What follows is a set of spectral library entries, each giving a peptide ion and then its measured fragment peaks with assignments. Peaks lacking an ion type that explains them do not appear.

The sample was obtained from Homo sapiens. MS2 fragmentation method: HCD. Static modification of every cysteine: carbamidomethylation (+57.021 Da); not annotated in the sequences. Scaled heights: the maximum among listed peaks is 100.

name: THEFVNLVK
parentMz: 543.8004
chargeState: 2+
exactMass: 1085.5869
mz: [110.071, 120.081, 129.102, 130.086, 147.113, 200.140, 211.118, 214.118, 221.103, 228.134, 239.113, 246.181, 249.099, 267.109, 327.203, 350.144, 359.265, 361.186, 368.155, 473.308, 474.269, 490.226, 493.276, 515.228, 534.795, 572.378, 586.294, 614.295, 710.326, 719.445, 728.334, 823.412, 830.475, 841.417, 848.487]
RelativeIntensity: [22, 3, 19, 25, 31, 2, 6, 8, 13, 6, 100, 15, 2, 9, 10, 8, 6, 13, 29, 13, 6, 8, 26, 11, 4, 9, 10, 11, 4, 28, 35, 5, 9, 19, 56]
assignment: ["imm. H", "imm. F", "y1-H2O", "y1-NH3", "y1", "int. NL-CO", "a2", "int. VN", "b2-H2O", "int. NL", "b2", "y2", "int. HE-H2O", "int. HE", "int. VNL", "b3-H2O", "y3", "int. FVN", "b3", "y4", "int. FVNL", "int. EFVN", "y8^2+", "b4", "precursor-H2O^2+", "y5", "a5", "b5", "b6-H2O", "y6", "b6", "b7-H2O", "y7-H2O", "b7", "y7"]
Reliability: very high

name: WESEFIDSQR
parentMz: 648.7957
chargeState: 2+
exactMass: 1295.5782
mz: [101.071, 102.055, 120.081, 159.092, 175.119, 217.082, 288.134, 316.129, 390.209, 505.236, 618.319, 765.387, 894.430, 981.463, 1092.498, 1093.488, 1110.504]
RelativeIntensity: [24, 20, 49, 63, 23, 7, 21, 26, 30, 26, 27, 39, 21, 100, 11, 6, 28]
assignment: ["imm. Q", "imm. E", "imm. F", "imm. W", "y1", "int. ES", "a2", "b2", "y3", "y4", "y5", "y6", "y7", "y8", "y9-H2O", "y9-NH3", "y9"]
Reliability: very high

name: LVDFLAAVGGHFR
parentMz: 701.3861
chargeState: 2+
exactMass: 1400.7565
mz: [120.081, 175.119, 185.165, 213.160, 233.165, 235.107, 261.160, 263.102, 328.187, 362.170, 376.187, 447.262, 475.255, 516.266, 573.289, 659.375, 672.356, 730.408, 743.394, 814.432, 927.514, 1074.583, 1189.614]
RelativeIntensity: [12, 10, 64, 37, 3, 11, 7, 13, 42, 8, 21, 10, 18, 9, 47, 3, 35, 3, 54, 100, 42, 17, 52]
assignment: ["imm. F", "y1", "a2", "b2", "int. FL-CO", "int. DF-CO", "int. FL", "int. DF", "b3", "int. VDF", "int. DFL", "a4", "b4", "y4", "y5", "b6", "y6", "b7", "y7", "y8", "y9", "y10", "y11"]
Reliability: very high